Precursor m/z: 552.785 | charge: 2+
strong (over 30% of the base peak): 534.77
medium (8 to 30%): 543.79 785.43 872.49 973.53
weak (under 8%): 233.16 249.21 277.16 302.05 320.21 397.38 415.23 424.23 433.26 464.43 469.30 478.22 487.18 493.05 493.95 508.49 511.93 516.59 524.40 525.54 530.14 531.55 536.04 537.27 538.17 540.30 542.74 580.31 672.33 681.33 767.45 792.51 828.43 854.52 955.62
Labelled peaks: 233.16 [y(2)]; 320.21 [y(3)]; 433.26 [y(4)]; 681.33 [y(6)]; 828.43 [y(7)]; 277.16 [b(2)]; 672.33 [b(5)]; 785.43 [b(6)]; 872.49 [b(7)]; 973.53 [b(8)]; 854.52 [b(7)-H2O]; 955.62 [b(8)-H2O]; 543.79 [precursor-H2O^2]
First choice: YIFTM(ox)LSTL
Match confidence: very high
Formula: C52H81N9O15S | Monoisotopic mass: 1103.5573 Da | Explained intensity: 32% | Protein: DNA topoisomerase 2-beta (TOP2B, Q02880) | Organism: Homo sapiens | Observed mass: 1103.555 Da

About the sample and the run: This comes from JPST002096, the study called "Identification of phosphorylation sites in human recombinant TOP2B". Sample species: Homo sapiens. The study asks how ERK1 and ERK2 regulate TOP2B during immediate early gene transcription. Recombinant deubiquitinated human TOP2B purified from HEK293 cells was phosphorylated in vitro by ERK1 or ERK2 forms, or given kinase storage buffer only, and the TOP2B gel band was analysed to map phosphorylation sites. Experimental condition: strain: HEK293 (protein source); material: recombinant deubiquitinated TOP2B protein, gel band; treatment: none (ERK storage buffer); method: nano C18 LC-MS/MS, LTQ-Orbitrap Velos Pro, CID top-10. The protease used was trypsin. Precursor fragmentation: CID. Fragment m/z values are accurate only to about 0.5.